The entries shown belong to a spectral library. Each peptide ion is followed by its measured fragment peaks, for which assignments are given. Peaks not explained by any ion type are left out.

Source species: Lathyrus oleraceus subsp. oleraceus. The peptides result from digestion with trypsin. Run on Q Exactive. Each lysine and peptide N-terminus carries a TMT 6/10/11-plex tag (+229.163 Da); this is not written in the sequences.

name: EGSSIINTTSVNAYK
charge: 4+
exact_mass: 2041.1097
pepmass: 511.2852
peaks:
- [136.076, 392, "imm Y"]
- [158.092, 58, "NA-CO internal"]
- [159.113, 52, "SV-CO internal"]
- [186.088, 46, "NA internal"]
- [187.107, 28, "SV internal"]
- [198.087, 54, "NT-H2O internal"]
- [214.118, 27, "VN internal"]
- [216.098, 118, "NT internal"]
- [228.134, 66, "IN internal"]
- [230.170, 287, "tag ion"]
- [331.218, 38, "a1"]
- [359.212, 87, "b1"]
- [376.275, 990, "y1"]
- [416.234, 93, "b2"]
- [475.271, 97, "a3"]
- [485.257, 54, "b3-H2O"]
- [503.266, 270, "b3"]
- [539.339, 628, "y2"]
- [562.303, 339, "a4"]
- [572.287, 328, "b4-H2O"]
- [590.298, 999, "b4"]
- [610.375, 229, "y3"]
- [675.387, 370, "a5"]
- [685.371, 133, "b5-H2O"]
- [703.381, 701, "b5"]
- [707.391, 61, "y4-NH3"]
- [724.418, 205, "y4"]
- [788.469, 31, "a6"]
- [816.466, 277, "b6"]
- [823.486, 42, "y5"]
- [910.518, 45, "y6"]
- [930.508, 107, "b7"]
- [1003.557, 116, "a8"]
- [1021.558, 39, "prec++"]
- [1031.549, 31, "b8"]
Reliability: 0.99

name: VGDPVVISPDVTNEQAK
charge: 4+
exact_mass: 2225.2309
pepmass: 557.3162
peaks:
- [157.097, 32, "SP-CO internal"]
- [167.082, 15, "SP-H2O internal"]
- [173.128, 25, "IS-CO internal"]
- [185.092, 117, "SP internal"]
- [185.165, 57, "VI-CO internal"]
- [201.123, 49, "IS internal"]
- [213.087, 383, "DP internal"]
- [213.160, 21, "VI internal"]
- [226.082, 19, "NE-H2O internal"]
- [230.170, 231, "tag ion"]
- [244.092, 22, "NE internal"]
- [282.108, 40, "SPD-H2O internal"]
- [300.119, 177, "SPD internal"]
- [300.192, 15, "VIS internal"]
- [301.243, 50, "a1"]
- [312.155, 116, "DPV internal"]
- [329.238, 61, "b1"]
- [345.140, 24, "TNE internal"]
- [376.275, 369, "y1"]
- [386.260, 90, "b2"]
- [399.187, 33, "SPDV internal"]
- [413.203, 44, "ISPD internal"]
- [429.302, 39, "y2-H2O"]
- [447.313, 450, "y2"]
- [501.287, 999, "b3"]
- [575.371, 174, "y3"]
- [598.340, 452, "b4"]
- [656.287, 28, "PDVTNE internal"]
- [669.416, 243, "a5"]
- [686.403, 51, "y4-H2O"]
- [697.408, 568, "b5"]
- [704.414, 102, "y4"]
- [768.482, 65, "a6"]
- [796.476, 262, "b6"]
- [801.429, 26, "y5-NH3"]
- [818.457, 76, "y5"]
- [902.475, 35, "y6-NH3"]
- [909.559, 33, "b7"]
- [919.503, 86, "y6"]
- [996.596, 16, "b8"]
Reliability: 0.99

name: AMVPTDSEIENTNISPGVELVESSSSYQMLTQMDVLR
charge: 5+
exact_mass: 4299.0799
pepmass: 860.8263
peaks:
- [136.076, 245, "imm Y"]
- [155.081, 109, "PG internal"]
- [175.071, 44, "SS internal"]
- [175.119, 231, "y1"]
- [199.071, 105, "TD-H2O internal"]
- [201.124, 47, "IS internal"]
- [215.139, 99, "LT internal"]
- [216.098, 112, "NT internal"]
- [217.082, 59, "TD internal"]
- [226.082, 55, "EN-H2O internal"]
- [229.119, 63, "VE internal"]
- [230.170, 64, "tag ion"]
- [243.134, 99, "EI internal"]
- [244.093, 42, "EN internal"]
- [254.150, 112, "PGV internal"]
- [288.203, 96, "y2"]
- [292.129, 61, "YQ internal"]
- [296.124, 72, "PTD-H2O internal"]
- [301.207, 122, "b1"]
- [314.134, 68, "PTD internal"]
- [383.192, 253, "PGVE internal"]
- [387.271, 270, "y3"]
- [404.253, 42, "a2"]
- [432.248, 410, "b2"]
- [476.180, 43, "TQMD internal"]
- [496.275, 104, "PGVEL internal"]
- [502.298, 111, "y4"]
- [503.325, 109, "a3"]
- [530.209, 47, "PTDSE internal"]
- [531.316, 999, "b3"]
- [633.338, 237, "y5"]
- [729.415, 78, "b5"]
- [761.397, 237, "y6"]
- [844.442, 328, "b6"]
- [862.445, 517, "y7"]
- [913.466, 96, "b7-H2O"]
- [931.477, 76, "b7"]
- [975.528, 382, "y8"]
- [1042.509, 124, "b8-H2O"]
- [1060.518, 692, "b8"]
- [1106.573, 347, "y9"]
- [1173.605, 213, "b9"]
- [1217.606, 43, "y10-NH3"]
- [1234.628, 121, "y10"]
- [1302.646, 99, "b10"]
- [1397.689, 40, "y11"]
- [1499.721, 42, "y27++"]
- [1744.862, 60, "b14"]
Reliability: 0.99

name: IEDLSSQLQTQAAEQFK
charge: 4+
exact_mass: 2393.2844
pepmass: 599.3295
peaks:
- [120.081, 141, "imm F"]
- [143.081, 24, "AA internal"]
- [200.103, 25, "QA internal"]
- [201.087, 41, "AE internal"]
- [212.103, 92, "QT-H2O internal"]
- [216.098, 67, "SQ internal"]
- [230.113, 125, "QT internal"]
- [230.170, 260, "tag ion"]
- [242.150, 57, "QL internal"]
- [301.151, 64, "TQA internal"]
- [315.259, 56, "a1"]
- [343.254, 101, "b1"]
- [376.275, 569, "y1"]
- [472.297, 122, "b2"]
- [523.344, 532, "y2"]
- [587.324, 999, "b3"]
- [633.393, 99, "y3-H2O"]
- [634.375, 155, "y3-NH3"]
- [651.402, 172, "y3"]
- [672.413, 35, "a4"]
- [700.408, 409, "b4"]
- [759.445, 39, "a5"]
- [762.435, 49, "y4-H2O"]
- [763.420, 27, "y4-NH3"]
- [769.429, 205, "b5-H2O"]
- [780.445, 123, "y4"]
- [787.440, 291, "b5"]
- [851.484, 89, "y5"]
- [856.462, 92, "b6-H2O"]
- [874.472, 94, "b6"]
- [922.520, 69, "y6"]
- [974.535, 54, "a7"]
- [984.520, 111, "b7-H2O"]
- [1002.531, 226, "b7"]
- [1115.616, 97, "b8"]
- [1243.669, 24, "b9"]
- [1344.727, 25, "b10"]
Reliability: 0.99